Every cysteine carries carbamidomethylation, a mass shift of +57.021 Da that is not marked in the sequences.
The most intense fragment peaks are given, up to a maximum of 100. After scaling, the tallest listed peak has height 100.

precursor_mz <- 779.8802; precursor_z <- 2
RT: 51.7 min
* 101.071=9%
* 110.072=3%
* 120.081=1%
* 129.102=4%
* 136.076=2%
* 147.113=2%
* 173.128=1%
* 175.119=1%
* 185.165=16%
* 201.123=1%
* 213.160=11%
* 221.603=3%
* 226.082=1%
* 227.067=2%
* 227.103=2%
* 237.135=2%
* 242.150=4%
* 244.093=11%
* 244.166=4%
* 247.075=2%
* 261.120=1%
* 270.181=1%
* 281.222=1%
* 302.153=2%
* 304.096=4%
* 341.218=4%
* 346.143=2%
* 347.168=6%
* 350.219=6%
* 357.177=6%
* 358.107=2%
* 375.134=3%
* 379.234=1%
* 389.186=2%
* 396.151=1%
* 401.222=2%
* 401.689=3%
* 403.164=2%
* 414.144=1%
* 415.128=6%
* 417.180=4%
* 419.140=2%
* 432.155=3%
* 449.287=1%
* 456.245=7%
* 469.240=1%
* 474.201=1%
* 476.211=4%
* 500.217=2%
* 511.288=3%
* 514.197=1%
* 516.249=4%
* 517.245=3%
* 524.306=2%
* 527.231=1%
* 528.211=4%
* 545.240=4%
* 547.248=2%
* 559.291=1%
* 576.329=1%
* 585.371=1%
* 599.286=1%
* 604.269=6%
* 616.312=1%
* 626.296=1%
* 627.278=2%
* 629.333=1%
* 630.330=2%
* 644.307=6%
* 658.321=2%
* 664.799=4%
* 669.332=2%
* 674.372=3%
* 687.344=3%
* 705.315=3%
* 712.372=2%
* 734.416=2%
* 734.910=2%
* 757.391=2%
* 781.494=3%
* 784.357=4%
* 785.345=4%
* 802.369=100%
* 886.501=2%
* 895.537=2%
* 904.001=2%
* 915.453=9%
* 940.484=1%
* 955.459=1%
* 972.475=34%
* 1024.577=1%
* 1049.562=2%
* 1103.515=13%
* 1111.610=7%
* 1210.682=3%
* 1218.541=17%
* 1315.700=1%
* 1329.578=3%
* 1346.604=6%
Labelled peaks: 347.168: y3+ | 476.211: y4+ | 547.248: y5+ | 604.269: y6+ | 705.315: y7+ | 802.369: y8+ | 401.689: y8++ | 915.453: y9+ | 972.475: y10+ | 1103.515: y11+ | 1218.541: y12+ | 1346.604: y13+ | 213.160: b2+ | 341.218: b3+ | 456.245: b4+ | 644.307: b6+ | 757.391: b7+ | 784.357: y8-H2O+ | 785.345: y8-NH3+ | 1329.578: y13-NH3+ | 664.799: y13-H2O++ | 626.296: b6-H2O+ | 627.278: b6-NH3+ | 185.165: a2+ | 616.312: a6+ | 242.150: internal-LQ | 244.093: internal-QD | 247.075: internal-DM | 302.153: internal-MGL | 304.096: internal-DMG | 357.177: internal-LQD | 375.134: internal-QDM | 417.180: internal-DMGL | 432.155: internal-QDMG | 101.071: immonium Q
Candidate peptides:
1. VLQDMGLPTGAEGRD, probability 0.99
Modified residues: none; Calculated monoisotopic mass: 1557.7457 Da; Precursor error: +0.1 ppm; Explained intensity: 70%; Bonds covered: 11 of 14; Organism: Homo sapiens; Observed mass: 1557.746 Da

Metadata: Taxonomy: Homo sapiens. The sample: material: bladder tissue; method: LC-MS/MS, Q Exactive HF. Frag. method: HCD.